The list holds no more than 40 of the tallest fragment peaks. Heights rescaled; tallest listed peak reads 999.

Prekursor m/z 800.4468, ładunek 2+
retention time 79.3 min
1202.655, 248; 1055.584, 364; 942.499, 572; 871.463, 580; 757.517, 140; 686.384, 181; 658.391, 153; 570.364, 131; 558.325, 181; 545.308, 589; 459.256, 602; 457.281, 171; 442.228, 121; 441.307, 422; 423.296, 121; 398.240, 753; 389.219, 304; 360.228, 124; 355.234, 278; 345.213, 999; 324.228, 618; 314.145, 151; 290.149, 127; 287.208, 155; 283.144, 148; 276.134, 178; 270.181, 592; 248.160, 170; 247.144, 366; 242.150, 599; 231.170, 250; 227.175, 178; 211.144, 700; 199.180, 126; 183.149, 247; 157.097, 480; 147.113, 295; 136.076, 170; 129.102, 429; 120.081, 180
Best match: (+43.01)-LLQFLAGQQVNPTK
Probability correct: 0.99
Lower-ranked matches: none close
Intensity explained: 66%
Cleavages seen: 12 of 13
From protein: Checkpoint protein HUS1 (HUS1, O60921)
Precursor neutral mass: 1598.879 Da
Assigned peaks: 147.113 is y1 | 248.160 is y2 | 345.213 is y3 | 459.256 is y4 | 558.325 is y5 | 686.384 is y6 | 871.463 is y8 | 942.499 is y9 | 1055.584 is y10 | 1202.655 is y11 | 157.097 is b1 | 270.181 is b2 | 398.240 is b3 | 545.308 is b4 | 658.391 is b5 | 442.228 is y4-NH3 | 129.102 is a1 | 242.150 is int LQ | 276.134 is int QF | 314.145 is int GQQ | 389.219 is int LQF | 120.081 is imm F

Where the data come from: In terms of species, the sample is from Homo sapiens. Experimental condition: clinical group: histologically normal; time: adult; material: CD4+ T cells; extract: basic reversed-phase peptide fractionation; method: basic reversed-phase fractionation, LTQ Orbitrap Elite; fraction: 04. Enzymatic digestion was performed using trypsin. Ion dissociation was performed by HCD.